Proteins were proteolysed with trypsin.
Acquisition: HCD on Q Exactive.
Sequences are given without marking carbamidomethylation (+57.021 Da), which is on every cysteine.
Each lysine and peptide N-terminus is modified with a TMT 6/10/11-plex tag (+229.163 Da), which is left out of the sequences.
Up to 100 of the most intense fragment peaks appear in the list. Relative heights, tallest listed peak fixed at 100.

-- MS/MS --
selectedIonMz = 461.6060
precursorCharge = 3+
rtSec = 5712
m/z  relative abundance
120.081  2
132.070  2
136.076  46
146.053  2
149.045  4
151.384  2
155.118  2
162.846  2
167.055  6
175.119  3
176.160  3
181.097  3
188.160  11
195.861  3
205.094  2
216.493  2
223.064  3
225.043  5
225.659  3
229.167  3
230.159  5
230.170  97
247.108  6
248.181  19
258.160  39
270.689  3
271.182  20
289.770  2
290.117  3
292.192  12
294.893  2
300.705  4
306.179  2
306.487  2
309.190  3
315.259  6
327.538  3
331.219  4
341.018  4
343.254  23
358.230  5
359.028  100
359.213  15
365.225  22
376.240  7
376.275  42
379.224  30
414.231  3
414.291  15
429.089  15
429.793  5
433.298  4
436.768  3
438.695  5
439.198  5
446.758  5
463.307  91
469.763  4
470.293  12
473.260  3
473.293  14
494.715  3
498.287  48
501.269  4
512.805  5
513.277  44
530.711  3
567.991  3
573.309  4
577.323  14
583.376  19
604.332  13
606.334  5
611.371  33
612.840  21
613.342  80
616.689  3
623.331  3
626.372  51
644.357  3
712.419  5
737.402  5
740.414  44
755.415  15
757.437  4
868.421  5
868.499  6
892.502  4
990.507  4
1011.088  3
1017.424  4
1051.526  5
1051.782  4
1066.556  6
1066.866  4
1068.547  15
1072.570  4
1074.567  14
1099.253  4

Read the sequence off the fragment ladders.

The neutral mass of the precursor (m/z 461.6060, 3+) is 1381.796 Da.

y series read C-terminus first; origin at water plus a proton (19.018):
y1 376.275: +357.257 = K(+229.16)
y2 463.307: +87.032 = S
y3 626.372: +163.065 = Y
y4 755.415: +129.043 = E
y5 868.499: +113.084 = L/I
Mass difference, last y ion to MH+: 514.30 = a gap that fits E + R, or V + W, after taking off the terminal +229.16 (order open)

The b ions, taken from the N-terminus, build up from a proton (1.007):
b1 359.213: +358.206 = E with the terminal +229.16
b 757.437: +398.224 = residues not identified by this step
Spacing between the final b ion and MH+ minus water: 607.36 = residues not identified by this step

b 359.213 plus y 868.499 differs from the neutral mass plus two protons by 156.10 = R

The matched peptide reads ERIEYSK and has a calculated mass of 1381.797 Da. The mass differences alone cannot distinguish L from I.

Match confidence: high
Labelled peaks: y1 = 376.275 | y2 = 463.307 | y3 = 626.372 | y4 = 755.415 | y5 = 868.499 | y6^2 = 512.805 | b1 = 359.213 | b2^2 = 258.160 | b4 = 757.437 | b4^2 = 379.224 | y4-H2O = 737.402 | b2-NH3 = 498.287 | b3-NH3 = 611.371 | b4-NH3 = 740.414 | b6-NH3 = 990.507 | a1 = 331.219 | imm(Y) = 136.076 | whole tag = 230.170